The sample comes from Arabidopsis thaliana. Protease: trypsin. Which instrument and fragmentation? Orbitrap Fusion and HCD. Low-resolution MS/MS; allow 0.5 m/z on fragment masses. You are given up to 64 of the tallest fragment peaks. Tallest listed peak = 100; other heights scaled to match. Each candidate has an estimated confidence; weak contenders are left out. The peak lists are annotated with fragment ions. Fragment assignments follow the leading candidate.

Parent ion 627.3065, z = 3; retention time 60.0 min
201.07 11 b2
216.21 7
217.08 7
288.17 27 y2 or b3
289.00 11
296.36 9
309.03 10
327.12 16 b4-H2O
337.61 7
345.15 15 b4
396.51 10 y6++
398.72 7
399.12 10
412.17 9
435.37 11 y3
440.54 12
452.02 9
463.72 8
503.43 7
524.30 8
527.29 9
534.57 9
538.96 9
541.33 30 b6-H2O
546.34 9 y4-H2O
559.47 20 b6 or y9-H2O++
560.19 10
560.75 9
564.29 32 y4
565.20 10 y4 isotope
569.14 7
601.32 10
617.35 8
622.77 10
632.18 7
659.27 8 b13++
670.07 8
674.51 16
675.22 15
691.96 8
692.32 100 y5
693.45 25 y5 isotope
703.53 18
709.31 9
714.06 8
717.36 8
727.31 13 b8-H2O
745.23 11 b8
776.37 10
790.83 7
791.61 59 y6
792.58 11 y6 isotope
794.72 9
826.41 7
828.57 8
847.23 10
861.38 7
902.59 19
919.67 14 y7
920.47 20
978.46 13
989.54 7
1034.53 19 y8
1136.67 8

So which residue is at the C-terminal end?
That is arginine (R).

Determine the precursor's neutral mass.
Neutral mass = 3 × (m/z − 1.00728) = 1878.898 Da.

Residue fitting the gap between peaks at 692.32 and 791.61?
Measured gap 99.29 versus residue mass 99.07: a match to valine (V).

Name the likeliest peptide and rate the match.
  EASGLTGETDQVQEFIR: 0.99